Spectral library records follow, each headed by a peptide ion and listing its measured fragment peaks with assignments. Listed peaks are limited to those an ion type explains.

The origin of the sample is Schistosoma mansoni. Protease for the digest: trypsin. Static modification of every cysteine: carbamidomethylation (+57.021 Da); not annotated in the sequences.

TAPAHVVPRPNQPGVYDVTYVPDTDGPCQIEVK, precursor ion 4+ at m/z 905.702
{265.117, 1} internal-TY
{279.097, 4} internal-YD
{306.156, 2} internal-PAH
{314.134, 3} internal-PDT
{357.214, 3} y3-H2O
{375.224, 3} y3
{386.149, 2} internal-PCQ
{405.224, 3} internal-PAHV
{429.161, 6} internal-PDTD
{478.240, 4} b5
{488.308, 2} y4
{504.292, 5} internal-PAHVV
{532.240, 3} internal-PGVYD
{549.315, 1} a6
{559.299, 2} b6-H2O
{577.308, 9} b6
{658.364, 2} b7-H2O
{676.377, 11} b7
{842.949, 3} b16++
{873.452, 8} y7
{930.470, 33} y8
{1045.491, 7} y9
{1082.047, 2} b20++
{1146.544, 12} y10
{1261.577, 4} y11
{1268.685, 7} b12
{1340.612, 7} y12-H2O
{1358.625, 100} y12
{1405.726, 5} b14-NH3
{1457.690, 2} y13
{1521.823, 5} b15
{1799.918, 15} b17
{1898.978, 7} b18
{1982.019, 22} b19-H2O
{2000.025, 4} b19
{2145.086, 3} b20-H2O
Conf.: very high

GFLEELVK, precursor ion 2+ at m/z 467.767
{72.082, 15} Imm-V
{84.045, 2} Imm-E-H2O
{84.082, 18} Imm-K-NH3
{86.097, 100} Imm-L/I
{120.081, 88} Imm-F
{129.102, 24} y1-H2O
{130.087, 10} y1-NH3
{147.113, 14} y1
{177.102, 100} a2
{185.165, 2} internal-LV-CO
{205.098, 13} b2
{213.160, 2} internal-LV
{215.139, 8} internal-LE-CO
{243.135, 15} internal-LE
{246.182, 10} y2
{259.093, 4} internal-EE
{354.167, 2} internal-LEE-H2O
{359.265, 4} y3
{372.177, 31} internal-LEE
{485.261, 10} internal-LEEL
{488.309, 17} y4
{599.344, 5} y5-H2O
{617.349, 37} y5
{730.435, 47} y6
Conf.: very high

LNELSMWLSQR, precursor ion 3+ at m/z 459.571
{101.071, 5} Imm-Q
{102.055, 9} Imm-E
{104.053, 25} Imm-M
{159.092, 100} Imm-W
{175.119, 29} y1
{228.134, 8} b2
{244.092, 5} internal-NE
{357.177, 18} b3
{390.209, 64} y3
{485.285, 6} y4-H2O
{503.295, 89} y4
{689.370, 29} y5
Conf.: very high